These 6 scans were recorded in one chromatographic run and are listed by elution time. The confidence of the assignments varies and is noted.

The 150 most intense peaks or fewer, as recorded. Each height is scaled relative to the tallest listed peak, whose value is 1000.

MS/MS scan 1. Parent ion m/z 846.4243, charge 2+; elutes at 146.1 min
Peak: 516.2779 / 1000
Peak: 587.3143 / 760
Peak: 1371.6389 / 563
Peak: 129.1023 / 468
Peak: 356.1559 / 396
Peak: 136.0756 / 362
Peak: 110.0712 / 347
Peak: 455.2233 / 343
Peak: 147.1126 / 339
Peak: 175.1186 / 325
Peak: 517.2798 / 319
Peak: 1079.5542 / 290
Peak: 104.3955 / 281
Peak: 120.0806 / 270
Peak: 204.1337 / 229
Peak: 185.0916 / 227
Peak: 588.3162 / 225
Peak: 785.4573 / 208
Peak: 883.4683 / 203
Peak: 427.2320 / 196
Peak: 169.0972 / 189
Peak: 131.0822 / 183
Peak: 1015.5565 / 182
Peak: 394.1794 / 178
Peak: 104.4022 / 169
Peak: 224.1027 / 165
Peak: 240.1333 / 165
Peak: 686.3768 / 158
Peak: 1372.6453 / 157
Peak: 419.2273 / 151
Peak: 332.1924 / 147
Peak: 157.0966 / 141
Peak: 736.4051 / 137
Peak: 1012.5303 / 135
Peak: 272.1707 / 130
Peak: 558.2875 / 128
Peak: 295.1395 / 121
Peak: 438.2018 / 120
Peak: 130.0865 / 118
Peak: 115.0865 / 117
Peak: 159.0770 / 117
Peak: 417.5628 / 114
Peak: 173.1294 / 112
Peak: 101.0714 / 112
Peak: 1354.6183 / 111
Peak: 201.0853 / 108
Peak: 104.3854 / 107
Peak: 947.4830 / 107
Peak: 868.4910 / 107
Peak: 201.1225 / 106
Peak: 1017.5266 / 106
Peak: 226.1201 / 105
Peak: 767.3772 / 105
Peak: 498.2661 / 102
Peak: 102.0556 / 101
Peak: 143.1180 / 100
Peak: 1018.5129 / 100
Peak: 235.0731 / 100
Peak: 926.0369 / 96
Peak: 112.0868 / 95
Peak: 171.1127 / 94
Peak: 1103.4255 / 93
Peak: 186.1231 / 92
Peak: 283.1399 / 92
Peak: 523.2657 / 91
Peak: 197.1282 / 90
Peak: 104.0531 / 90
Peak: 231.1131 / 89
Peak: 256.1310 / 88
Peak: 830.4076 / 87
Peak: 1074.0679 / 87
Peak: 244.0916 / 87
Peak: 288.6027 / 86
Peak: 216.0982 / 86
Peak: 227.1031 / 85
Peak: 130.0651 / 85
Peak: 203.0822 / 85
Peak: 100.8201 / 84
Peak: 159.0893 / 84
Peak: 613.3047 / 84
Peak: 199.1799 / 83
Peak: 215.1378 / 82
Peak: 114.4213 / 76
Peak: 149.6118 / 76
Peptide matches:
1. SAPSGNVFM(+15.99)VVAPSGAGK - 99%
Peak identities:
104.05  imm(M)
120.08  imm(F)
129.10  y(1)-H2O
130.09  y(1)-NH3
131.08  a(2)
147.11  y(1)
159.08  b(2)
186.12  y(2)-H2O
204.13  y(2)
216.10  int SGA
256.13  b(3)
332.19  y(4)
356.16  int PSGN
394.18  int VFM(+15.99)
419.23  y(5)
455.22  int PSGNV
498.27  y(6)-H2O
516.28  y(6)
517.28  y(6) isotope
587.31  y(7)
588.32  y(7) isotope
613.30  b(7)
686.38  y(8)
767.38  y(16)++
785.46  y(9)
868.49  y(10)-CH4SO
1015.56  y(11)-CH4SO
1079.55  y(11)

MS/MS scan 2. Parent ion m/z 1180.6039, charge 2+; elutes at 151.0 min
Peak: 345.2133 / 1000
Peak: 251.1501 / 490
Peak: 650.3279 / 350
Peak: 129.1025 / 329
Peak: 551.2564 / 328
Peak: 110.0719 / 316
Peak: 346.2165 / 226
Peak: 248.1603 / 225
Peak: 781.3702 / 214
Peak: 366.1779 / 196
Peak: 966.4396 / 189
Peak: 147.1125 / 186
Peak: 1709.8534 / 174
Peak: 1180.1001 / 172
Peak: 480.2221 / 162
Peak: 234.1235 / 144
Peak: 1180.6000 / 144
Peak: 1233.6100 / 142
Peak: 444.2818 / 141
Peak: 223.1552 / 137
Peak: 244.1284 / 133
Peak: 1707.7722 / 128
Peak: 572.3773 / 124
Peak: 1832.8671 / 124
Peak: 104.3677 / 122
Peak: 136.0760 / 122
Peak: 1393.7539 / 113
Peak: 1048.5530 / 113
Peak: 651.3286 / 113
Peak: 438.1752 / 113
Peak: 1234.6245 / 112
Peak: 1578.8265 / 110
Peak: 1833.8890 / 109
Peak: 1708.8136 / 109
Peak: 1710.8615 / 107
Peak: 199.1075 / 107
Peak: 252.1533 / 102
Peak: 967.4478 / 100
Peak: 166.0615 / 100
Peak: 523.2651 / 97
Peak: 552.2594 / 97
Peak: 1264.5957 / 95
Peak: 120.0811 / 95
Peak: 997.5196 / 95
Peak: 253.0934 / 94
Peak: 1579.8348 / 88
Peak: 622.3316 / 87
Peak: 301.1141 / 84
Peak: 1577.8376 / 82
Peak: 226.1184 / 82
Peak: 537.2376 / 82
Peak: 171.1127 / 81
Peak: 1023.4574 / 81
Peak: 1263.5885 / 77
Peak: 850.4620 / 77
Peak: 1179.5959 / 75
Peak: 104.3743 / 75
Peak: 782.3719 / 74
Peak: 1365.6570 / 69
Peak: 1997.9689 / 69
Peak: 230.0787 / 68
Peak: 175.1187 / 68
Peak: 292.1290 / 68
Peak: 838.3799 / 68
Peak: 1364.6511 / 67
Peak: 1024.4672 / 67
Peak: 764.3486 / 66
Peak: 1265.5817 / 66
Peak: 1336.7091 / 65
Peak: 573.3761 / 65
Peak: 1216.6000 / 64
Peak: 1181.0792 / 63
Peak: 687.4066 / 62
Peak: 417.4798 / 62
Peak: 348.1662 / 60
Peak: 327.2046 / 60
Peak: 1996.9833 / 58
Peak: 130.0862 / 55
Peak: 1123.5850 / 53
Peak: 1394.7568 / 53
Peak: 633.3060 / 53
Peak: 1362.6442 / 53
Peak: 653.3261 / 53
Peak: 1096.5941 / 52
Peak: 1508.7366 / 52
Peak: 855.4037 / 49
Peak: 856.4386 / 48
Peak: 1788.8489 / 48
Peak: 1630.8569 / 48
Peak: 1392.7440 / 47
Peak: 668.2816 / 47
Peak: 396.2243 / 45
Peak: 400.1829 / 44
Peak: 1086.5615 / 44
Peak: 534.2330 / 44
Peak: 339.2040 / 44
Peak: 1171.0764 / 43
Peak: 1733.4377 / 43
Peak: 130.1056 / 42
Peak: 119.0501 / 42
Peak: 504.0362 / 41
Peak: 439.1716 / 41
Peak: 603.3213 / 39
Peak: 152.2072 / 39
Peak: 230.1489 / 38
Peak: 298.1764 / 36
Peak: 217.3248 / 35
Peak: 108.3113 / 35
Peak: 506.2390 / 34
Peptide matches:
1. LHDNAVMGQGPLQ(+0.98)FYDKVPTK as its M+1 isotope - 60%
2. LHDNAVMGQGPLQFYDKVPTK as its M+2 isotope - 30%
The 1 Da shift has two readings: isotope or deamidation.
Peak identities under the best match:
110.07  imm(H)
120.08  imm(F)
129.10  y(1)-H2O
130.09  y(1)-NH3
130.11  y(1)-H2O isotope
136.08  imm(Y)
147.11  y(1)
171.11  int AV
199.11  int PT
223.16  a(2)
230.08  int DN
230.15  y(2)-H2O
244.13  int DK
248.16  y(2)
251.15  b(2)
252.15  b(2) isotope
253.09  int HD
298.18  int VPT
301.11  int DNA
327.20  y(3)-H2O
345.21  y(3)
346.22  y(3) isotope
348.17  b(3)-H2O
366.18  b(3)
396.22  int QGPL
400.18  int DNAV
438.18  int HDNA
444.28  y(4)
480.22  b(4)
523.27  a(5)
534.23  b(5)-NH3
551.26  b(5)
552.26  b(5) isotope
572.38  y(5)
573.38  y(5) isotope
622.33  a(6)
633.31  b(6)-NH3
650.33  b(6)
651.33  b(6) isotope
687.41  y(6)
764.35  b(7)-NH3
781.37  b(7)
782.37  b(7) isotope
838.38  b(8)
850.46  y(7)
966.44  b(9)
967.45  b(9) isotope
997.52  y(8)
1023.46  b(10)
1024.47  b(10) isotope
1171.08  precursor-H2O++
1216.60  b(12)-NH3
1233.61  b(12)
1336.71  y(11)
1362.64  b(13)
1393.75  y(12)
1394.76  y(12) isotope
1578.83  y(14)
1579.83  y(14) isotope
1709.85  y(15)
1710.86  y(15) isotope
1996.98  b(18)-H2O

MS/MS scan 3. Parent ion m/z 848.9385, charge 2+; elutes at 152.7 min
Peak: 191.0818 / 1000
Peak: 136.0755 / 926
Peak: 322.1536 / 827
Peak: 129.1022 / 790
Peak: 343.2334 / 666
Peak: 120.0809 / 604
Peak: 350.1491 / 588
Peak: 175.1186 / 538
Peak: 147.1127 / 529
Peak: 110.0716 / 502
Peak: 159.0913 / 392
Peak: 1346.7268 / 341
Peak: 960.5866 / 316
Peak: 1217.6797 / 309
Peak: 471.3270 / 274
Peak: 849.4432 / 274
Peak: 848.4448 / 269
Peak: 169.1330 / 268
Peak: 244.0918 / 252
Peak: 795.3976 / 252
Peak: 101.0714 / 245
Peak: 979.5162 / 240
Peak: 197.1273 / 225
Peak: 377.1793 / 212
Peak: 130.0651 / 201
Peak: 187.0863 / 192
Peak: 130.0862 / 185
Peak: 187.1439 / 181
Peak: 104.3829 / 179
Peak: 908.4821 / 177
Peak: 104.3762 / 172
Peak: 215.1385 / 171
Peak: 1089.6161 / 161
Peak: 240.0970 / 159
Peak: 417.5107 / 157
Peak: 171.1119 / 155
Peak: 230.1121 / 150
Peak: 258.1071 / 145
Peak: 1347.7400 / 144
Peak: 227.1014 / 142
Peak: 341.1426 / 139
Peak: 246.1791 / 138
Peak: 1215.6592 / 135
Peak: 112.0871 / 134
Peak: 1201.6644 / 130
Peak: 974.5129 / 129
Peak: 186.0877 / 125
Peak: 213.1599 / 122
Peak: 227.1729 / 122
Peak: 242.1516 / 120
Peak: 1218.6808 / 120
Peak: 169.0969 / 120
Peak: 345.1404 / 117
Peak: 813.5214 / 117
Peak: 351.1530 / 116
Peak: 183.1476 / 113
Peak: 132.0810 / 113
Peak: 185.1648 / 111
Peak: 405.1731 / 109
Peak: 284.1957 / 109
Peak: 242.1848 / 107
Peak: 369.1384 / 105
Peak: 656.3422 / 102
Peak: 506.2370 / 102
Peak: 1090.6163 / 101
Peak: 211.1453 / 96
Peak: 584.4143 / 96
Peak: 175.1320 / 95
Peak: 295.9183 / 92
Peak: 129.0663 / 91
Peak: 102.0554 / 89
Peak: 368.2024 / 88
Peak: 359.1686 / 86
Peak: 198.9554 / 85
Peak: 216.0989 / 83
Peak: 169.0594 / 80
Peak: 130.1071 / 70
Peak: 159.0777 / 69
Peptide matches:
1. YWEQEFTQLKPVK as its M+1 isotope - 99%
Peak identities:
101.07  imm(Q)
102.06  imm(E)
120.08  imm(F)
129.10  y(1)-H2O
130.09  y(1)-NH3
130.11  y(1)-H2O isotope
136.08  imm(Y)
147.11  y(1)
159.09  imm(W)
246.18  y(2)
322.15  a(2)
343.23  y(3)
350.15  b(2)
351.15  b(2) isotope
359.17  int FTQ-H2O
377.18  int FTQ
405.17  int QEF
471.33  y(4)
584.41  y(5)
813.52  y(7)
848.44  precursor++
960.59  y(8)
1089.62  y(9)
1090.62  y(9) isotope
1217.68  y(10)
1218.68  y(10) isotope
1346.73  y(11)
1347.74  y(11) isotope

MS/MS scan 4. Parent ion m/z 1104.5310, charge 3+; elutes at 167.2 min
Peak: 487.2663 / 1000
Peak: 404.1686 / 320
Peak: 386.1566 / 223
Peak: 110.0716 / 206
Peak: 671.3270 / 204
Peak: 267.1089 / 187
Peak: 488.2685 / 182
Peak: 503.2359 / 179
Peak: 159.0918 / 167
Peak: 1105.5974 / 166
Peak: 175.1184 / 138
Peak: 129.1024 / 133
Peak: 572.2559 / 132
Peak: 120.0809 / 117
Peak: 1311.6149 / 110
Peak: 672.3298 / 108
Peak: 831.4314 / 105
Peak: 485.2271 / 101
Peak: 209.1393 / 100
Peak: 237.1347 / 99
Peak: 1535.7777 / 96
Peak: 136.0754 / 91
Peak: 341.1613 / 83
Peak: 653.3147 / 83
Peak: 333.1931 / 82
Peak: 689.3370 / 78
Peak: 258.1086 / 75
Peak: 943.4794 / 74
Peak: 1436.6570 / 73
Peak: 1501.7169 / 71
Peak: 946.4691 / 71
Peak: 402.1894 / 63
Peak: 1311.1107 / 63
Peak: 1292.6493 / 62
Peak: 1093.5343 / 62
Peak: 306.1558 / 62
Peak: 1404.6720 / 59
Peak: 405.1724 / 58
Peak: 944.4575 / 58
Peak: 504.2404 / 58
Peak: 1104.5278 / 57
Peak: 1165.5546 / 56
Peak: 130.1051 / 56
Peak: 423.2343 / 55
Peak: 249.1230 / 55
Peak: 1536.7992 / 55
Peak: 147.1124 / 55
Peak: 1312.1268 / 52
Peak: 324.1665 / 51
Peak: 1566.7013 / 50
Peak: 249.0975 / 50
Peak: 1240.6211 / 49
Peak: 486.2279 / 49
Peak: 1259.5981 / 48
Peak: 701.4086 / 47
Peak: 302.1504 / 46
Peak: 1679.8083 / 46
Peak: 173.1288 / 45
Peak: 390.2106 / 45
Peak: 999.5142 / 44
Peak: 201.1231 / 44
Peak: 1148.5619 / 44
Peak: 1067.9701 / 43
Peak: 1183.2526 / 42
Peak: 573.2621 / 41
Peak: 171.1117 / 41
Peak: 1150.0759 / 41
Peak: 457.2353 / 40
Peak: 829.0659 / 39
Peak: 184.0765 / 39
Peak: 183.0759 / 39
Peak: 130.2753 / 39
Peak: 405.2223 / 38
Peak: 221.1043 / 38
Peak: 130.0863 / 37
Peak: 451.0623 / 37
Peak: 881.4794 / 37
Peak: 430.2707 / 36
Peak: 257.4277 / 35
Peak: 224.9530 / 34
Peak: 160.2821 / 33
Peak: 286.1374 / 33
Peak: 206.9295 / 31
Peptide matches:
1. EHHVSVPTSAVDEDKLESGQAFDGSSIPGWK as its M+2 isotope - 85%
Peak identities:
110.07  imm(H)
120.08  imm(F)
129.10  y(1)-H2O
130.09  y(1)-NH3
147.11  y(1)
159.09  imm(W)
171.11  int AV
173.13  int SI-CO
201.12  int SI
209.14  int HV-CO
237.13  int HV
249.10  b(2)-H2O
267.11  b(2)
286.14  int PTS
306.16  int HVS-H2O
324.17  int HVS
333.19  y(2)
341.16  int PGW
386.16  b(3)-H2O
390.21  y(3)
404.17  b(3)
405.17  b(3) isotope
423.23  int HVSV
485.23  b(4)-H2O
486.23  b(4)-H2O isotope
487.27  y(4)
488.27  y(4) isotope
503.24  b(4)
504.24  b(4) isotope
572.26  b(5)-H2O
573.26  b(5)-H2O isotope
671.33  b(6)-H2O
672.33  b(6)-H2O isotope
689.34  b(6)
831.43  y(8)
946.47  y(9)
1093.53  y(10)
1259.60  b(12)
1292.65  y(12)
1311.11  y(25)++
1311.61  y(25)++ isotope
1312.13  y(25)++ 2nd isotope
1436.66  y(14)

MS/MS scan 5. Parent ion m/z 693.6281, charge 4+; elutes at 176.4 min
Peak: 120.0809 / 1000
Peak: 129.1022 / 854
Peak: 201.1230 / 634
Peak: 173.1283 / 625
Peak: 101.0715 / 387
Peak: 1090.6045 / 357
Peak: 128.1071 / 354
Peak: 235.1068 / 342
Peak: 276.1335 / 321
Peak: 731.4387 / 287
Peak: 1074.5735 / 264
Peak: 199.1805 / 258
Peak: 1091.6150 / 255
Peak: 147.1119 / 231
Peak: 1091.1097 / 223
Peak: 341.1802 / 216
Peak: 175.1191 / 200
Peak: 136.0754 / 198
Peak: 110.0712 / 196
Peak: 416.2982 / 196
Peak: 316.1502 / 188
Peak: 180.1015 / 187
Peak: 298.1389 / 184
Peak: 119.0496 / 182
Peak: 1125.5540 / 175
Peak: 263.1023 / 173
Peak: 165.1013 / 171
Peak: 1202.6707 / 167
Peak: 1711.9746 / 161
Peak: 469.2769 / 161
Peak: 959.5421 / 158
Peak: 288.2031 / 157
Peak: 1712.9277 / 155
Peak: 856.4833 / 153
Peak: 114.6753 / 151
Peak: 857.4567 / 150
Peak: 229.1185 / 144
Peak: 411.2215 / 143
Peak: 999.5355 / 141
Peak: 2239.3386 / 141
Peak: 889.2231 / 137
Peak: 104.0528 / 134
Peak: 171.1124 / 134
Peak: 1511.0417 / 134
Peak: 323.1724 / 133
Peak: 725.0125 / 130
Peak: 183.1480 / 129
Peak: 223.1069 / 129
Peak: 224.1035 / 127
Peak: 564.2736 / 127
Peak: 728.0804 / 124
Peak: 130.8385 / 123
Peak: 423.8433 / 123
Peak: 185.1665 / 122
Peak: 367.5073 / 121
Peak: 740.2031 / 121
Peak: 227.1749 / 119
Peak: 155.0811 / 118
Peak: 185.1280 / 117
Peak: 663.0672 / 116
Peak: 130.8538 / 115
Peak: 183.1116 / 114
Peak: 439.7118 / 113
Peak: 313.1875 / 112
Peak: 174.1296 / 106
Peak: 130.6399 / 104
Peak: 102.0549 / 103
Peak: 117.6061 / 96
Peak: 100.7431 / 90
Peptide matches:
1. VTDFQPGSVKPLAEVKDEVVSEIRK as its M+1 isotope - 80%
2. VTDFQ(+0.98)PGSVKPLAEVKDEVVSEIRK - 10%
The 1 Da shift has two readings: isotope or deamidation.
Peak identities under the best match:
101.07  imm(Q)
102.05  imm(E)
120.08  imm(F)
129.10  y(1)-H2O
147.11  y(1)
173.13  a(2)
174.13  a(2) isotope
183.11  b(2)-H2O
201.12  b(2)
298.14  b(3)-H2O
316.15  b(3)
341.18  int PGSV
411.22  int PLAE
416.30  y(3)
469.28  int PGSVK
731.44  y(6)
856.48  y(15)++
857.46  y(23)+++
959.54  y(8)
1074.57  y(9)
1090.60  y(20)++
1091.11  y(20)++ isotope
1091.62  y(20)++ 2nd isotope
1202.67  y(10)
1711.97  y(15)

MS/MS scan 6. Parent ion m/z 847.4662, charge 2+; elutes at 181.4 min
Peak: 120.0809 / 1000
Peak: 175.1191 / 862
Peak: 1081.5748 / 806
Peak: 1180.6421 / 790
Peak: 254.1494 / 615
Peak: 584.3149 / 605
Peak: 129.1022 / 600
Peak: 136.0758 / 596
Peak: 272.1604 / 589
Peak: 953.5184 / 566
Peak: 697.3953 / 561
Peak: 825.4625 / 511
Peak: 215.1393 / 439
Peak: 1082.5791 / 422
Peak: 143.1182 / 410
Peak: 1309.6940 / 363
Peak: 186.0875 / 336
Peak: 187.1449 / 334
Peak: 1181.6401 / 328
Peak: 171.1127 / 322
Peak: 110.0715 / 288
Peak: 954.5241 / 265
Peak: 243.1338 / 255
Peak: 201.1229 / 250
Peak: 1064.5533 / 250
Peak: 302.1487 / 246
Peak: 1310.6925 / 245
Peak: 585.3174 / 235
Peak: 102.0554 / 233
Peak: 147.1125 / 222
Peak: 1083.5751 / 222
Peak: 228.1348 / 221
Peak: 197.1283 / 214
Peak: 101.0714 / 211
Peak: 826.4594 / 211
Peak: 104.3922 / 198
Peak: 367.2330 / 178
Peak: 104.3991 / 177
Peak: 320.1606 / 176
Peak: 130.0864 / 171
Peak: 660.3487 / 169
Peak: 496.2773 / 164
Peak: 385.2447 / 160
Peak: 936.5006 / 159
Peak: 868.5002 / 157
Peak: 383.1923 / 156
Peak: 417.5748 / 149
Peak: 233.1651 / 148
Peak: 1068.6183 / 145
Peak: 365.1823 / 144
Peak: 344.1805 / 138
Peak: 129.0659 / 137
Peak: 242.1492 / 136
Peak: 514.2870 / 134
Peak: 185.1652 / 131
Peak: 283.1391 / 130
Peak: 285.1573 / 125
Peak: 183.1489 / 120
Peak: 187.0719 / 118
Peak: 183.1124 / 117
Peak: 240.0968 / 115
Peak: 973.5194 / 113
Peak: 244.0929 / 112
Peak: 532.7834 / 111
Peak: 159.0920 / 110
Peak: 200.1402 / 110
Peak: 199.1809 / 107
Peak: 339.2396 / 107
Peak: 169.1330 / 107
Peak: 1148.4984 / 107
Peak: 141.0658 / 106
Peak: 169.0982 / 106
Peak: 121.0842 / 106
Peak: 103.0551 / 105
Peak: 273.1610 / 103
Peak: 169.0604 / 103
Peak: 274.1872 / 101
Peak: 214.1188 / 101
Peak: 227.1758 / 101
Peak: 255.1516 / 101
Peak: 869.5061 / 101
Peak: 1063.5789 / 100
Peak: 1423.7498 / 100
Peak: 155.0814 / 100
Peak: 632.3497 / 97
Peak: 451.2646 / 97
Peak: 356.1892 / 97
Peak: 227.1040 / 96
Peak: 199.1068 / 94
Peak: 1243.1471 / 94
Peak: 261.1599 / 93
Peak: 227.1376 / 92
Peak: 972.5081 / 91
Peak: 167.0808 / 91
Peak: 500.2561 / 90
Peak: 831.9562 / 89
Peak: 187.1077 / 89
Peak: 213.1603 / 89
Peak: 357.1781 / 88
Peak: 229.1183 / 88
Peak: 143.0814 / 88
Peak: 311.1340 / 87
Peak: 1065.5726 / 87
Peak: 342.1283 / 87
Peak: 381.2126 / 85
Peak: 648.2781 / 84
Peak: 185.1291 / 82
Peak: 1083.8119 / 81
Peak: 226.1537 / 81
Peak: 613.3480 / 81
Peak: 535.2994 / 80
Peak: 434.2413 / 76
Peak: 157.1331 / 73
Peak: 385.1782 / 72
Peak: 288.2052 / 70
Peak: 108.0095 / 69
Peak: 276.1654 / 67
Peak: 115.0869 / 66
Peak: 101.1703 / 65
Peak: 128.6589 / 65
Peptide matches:
1. GLTLEVQQQLGD(-18.01)GVVR - 85%
Peak identities:
101.07  imm(Q)
102.06  imm(E)
143.12  a(2)
171.11  b(2)
175.12  y(1)
187.14  int LT-CO
197.13  int LT-H2O
200.14  int VQ-CO
201.12  int EV-CO
215.14  int LT
228.13  int VQ
229.12  int EV
242.15  int QL
243.13  int LE
254.15  b(3)-H2O
255.15  b(3)-H2O isotope
272.16  b(3)
273.16  b(3) isotope
274.19  y(2)
311.13  int GD(-18.01)GV
344.18  int TLE
357.18  int EVQ
367.23  b(4)-H2O
385.24  b(4)
496.28  b(5)-H2O
514.29  b(5)
532.78  y(10)-NH3++
584.31  y(6)
585.32  y(6) isotope
697.40  y(7)
825.46  y(8)
826.46  y(8) isotope
953.52  y(9)
954.52  y(9) isotope
1064.55  y(10)-NH3
1081.57  y(10)
1082.58  y(10) isotope
1083.58  y(10) 2nd isotope
1180.64  y(11)
1181.64  y(11) isotope
1309.69  y(12)
1310.69  y(12) isotope

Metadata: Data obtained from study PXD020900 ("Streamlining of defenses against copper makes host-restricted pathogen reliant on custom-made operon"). The sample analysed here came from Bordetella bronchiseptica. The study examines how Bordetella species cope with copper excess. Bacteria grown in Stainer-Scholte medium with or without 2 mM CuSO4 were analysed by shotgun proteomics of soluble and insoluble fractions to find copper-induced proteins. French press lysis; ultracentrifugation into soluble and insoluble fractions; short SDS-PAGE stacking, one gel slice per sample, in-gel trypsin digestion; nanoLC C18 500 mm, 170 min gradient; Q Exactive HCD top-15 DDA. Sample details: material: cells; medium: Stainer-Scholte medium. Protease: trypsin. Instrument of acquisition: Q Exactive.